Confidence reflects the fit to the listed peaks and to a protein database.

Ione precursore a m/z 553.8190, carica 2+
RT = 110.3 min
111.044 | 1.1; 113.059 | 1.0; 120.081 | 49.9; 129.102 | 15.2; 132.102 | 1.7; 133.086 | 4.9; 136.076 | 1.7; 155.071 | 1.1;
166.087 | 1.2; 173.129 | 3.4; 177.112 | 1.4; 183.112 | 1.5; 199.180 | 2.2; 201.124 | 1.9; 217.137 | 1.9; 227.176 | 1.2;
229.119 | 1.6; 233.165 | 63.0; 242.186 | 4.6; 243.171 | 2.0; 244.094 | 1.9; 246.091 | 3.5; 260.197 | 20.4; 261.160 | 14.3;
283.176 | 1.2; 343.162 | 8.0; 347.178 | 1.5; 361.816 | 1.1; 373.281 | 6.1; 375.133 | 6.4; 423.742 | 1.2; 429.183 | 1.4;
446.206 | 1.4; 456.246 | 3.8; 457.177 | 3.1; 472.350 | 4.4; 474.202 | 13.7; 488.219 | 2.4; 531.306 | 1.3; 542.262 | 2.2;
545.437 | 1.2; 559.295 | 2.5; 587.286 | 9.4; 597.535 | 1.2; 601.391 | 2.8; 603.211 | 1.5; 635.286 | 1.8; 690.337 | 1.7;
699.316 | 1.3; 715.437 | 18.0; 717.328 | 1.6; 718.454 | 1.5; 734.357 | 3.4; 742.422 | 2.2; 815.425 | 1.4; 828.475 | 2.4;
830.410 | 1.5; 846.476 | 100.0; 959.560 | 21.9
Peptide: FLMNEVIKL 99%
Chemical formula: C52H87N11O13S; Monoisotopic mass: 1105.6206 Da; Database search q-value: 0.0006; Source protein: Caspase recruitment domain-containing protein 11 (CARD11, Q9BXL7); Measured neutral mass: 1105.623 Da
Fragment ions:
120.081	Imm-F
132.102	y1
201.124	int(EV-CO)
229.119	int(EV)
233.165	a2
242.186	y2-H2O
243.171	y2-NH3
244.094	int(NE)
246.091	int(MN)
260.197	y2
261.160	b2
343.162	int(NEV)
373.281	y3
375.133	int(MNE)
423.742	y7++
456.246	int(NEVI)
472.350	y4
474.202	int(MNEV)
488.219	int(LMNE)
601.391	y5
635.286	b5
715.437	y6
717.328	b6-NH3
734.357	b6
830.410	b7-NH3
846.476	y7
959.560	y8

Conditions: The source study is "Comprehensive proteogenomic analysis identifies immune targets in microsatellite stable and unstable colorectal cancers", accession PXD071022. The sample was obtained from Homo sapiens. Sample details: material: primary tumor tissue (colon); clinical group: colorectal adenocarcinoma; extract: HLA class I peptides (W6/32 immunoprecipitation). Undigested sample; no protease applied. Tandem mass spectra were obtained on Orbitrap Ascend.